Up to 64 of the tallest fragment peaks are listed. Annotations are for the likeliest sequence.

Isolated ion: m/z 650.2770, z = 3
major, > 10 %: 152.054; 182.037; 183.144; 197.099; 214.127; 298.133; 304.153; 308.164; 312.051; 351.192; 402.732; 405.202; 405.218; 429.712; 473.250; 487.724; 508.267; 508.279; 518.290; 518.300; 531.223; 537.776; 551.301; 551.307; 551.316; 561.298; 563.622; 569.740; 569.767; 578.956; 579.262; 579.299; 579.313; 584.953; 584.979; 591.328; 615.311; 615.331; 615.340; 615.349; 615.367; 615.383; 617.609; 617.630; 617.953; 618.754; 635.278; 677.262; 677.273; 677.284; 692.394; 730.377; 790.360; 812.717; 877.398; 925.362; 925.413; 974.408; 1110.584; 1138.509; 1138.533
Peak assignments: y5 = 615.349; prec-H3PO4+++ = 617.609; b7-H3PO4 = 579.299; y3 = 405.202; b6-H3PO4 = 508.267; b8-H3PO4 = 692.394; y6 = 730.377; b8 = 790.360; b2-NH3 = 197.099; b2 = 214.127; y8-H2O++ = 487.724; y4 = 518.290; y9-H3PO4++ = 531.223; b7 = 677.273; y7 = 877.398; b10-H3PO4 = 974.408
Peptide: GRPGS[Phospho]AALS[Phospho]DM[Oxidation]DPITER
Match confidence: 99%
Formula: C72H123N23O34P2S | Calculated monoisotopic mass: 1947.7799 Da | Precursor error: +15.0 ppm | Intensity explained: 32% | Cleavages seen: 8 of 16 | Species: Chlamydomonas reinhardtii | Observed mass: 1947.809 Da

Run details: Origin (species): Chlamydomonas reinhardtii. Digestion was done with trypsin. The data come from TripleTOF 5600.